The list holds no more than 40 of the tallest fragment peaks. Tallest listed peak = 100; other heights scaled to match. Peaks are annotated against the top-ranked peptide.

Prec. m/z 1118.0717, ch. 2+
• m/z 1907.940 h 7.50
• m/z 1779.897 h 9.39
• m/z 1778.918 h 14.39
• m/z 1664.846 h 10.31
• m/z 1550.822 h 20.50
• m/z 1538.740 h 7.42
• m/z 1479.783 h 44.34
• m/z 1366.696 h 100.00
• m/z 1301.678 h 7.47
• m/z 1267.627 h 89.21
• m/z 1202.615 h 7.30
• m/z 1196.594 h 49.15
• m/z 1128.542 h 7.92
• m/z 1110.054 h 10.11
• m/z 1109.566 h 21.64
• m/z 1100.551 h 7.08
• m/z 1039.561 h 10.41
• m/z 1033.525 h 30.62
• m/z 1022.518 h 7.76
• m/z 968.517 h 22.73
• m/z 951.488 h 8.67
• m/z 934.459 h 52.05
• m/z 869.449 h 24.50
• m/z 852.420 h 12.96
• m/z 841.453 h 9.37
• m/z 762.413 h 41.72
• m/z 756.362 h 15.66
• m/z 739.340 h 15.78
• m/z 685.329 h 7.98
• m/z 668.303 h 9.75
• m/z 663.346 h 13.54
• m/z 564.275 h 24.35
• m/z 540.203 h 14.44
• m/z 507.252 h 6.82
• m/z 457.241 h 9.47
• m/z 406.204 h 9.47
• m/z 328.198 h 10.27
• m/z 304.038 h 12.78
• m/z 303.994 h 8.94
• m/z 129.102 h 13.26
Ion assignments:
y4 406.204
y5 507.252
y6 564.275
y7 663.346
y8 762.413
y10 934.459
y11 1033.525
y12 1196.594
y13 1267.627
y14 1366.696
y15 1479.783
y16 1550.822
y17 1664.846
y18 1778.918
y19 1907.940
b3 328.198
b4 457.241
b6 685.329
b7 756.362
b8 869.449
b9 968.517
b10 1039.561
b11 1202.615
b12 1301.678
b6-NH3 668.303
b7-NH3 739.340
b8-NH3 852.420
b9-NH3 951.488
b10-NH3 1022.518
a8 841.453
parent-NH3 2+ 1109.566
Suggested sequence: KAQENNAIVAYVGDVVGTGSSR [99%]
Modified residues: none | Formula: C94H155N29O34 | Monoisotopic mass: 2234.1291 Da | Error: -0.1 ppm | Explained intensity: 89% | Backbone bonds with an ion: 15 of 21 | Source protein: Aconitate hydratase B (acnB, A0AAI8QH17) | Location: 227-248 | Organism: Helicobacter cinaedi | Stretches of unproven order: K1-Q3, G13-D14, G19-R22

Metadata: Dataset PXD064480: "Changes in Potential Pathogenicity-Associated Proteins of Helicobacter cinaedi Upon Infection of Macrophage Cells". Taxon: Helicobacter cinaedi CCUG 18818 = ATCC BAA-847. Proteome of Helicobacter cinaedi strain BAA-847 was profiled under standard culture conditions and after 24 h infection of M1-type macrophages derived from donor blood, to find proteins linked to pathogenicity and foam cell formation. Experimental condition: strain: ATCC BAA-847. Protein cleavage by trypsin. Acquired on Q Exactive HF.